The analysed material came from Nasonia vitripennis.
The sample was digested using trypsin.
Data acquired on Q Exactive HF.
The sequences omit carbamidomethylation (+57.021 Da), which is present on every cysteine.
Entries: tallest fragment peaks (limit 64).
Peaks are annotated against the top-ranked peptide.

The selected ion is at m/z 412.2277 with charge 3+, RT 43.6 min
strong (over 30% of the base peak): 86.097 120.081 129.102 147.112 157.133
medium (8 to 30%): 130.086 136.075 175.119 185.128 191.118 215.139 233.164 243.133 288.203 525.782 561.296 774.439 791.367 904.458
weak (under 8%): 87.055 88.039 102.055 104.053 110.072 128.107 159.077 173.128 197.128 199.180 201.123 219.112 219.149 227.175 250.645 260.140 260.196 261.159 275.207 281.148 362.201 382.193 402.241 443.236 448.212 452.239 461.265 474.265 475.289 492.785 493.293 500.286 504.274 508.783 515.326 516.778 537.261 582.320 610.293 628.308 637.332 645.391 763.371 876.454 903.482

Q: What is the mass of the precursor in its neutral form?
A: It comes to 1233.661 Da, via (m/z − 1.00728) × 3.

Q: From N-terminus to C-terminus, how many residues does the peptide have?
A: Number of residues: 10.

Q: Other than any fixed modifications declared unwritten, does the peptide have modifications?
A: Negative.

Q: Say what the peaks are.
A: imm L/I at 86.097, imm E at 102.055, imm F at 120.081, y(1)-H2O at 129.102, y(1)-NH3 at 130.086, y(1) at 147.112, a(2) at 191.118, internal-LE-CO at 215.139, b(2) at 219.112, internal-FL-CO at 233.164, internal-LE at 243.133, internal-FL at 261.159, y(2) at 275.207, b(4)-H2O at 443.236, y(7)^2 at 452.239, y(8)^2 at 508.783, y(9)^2 at 582.320, y(5) at 645.391, y(6) at 774.439, y(7) at 903.482

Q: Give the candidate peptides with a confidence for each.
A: AFLEELQEKK - secure

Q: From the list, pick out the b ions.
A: b2.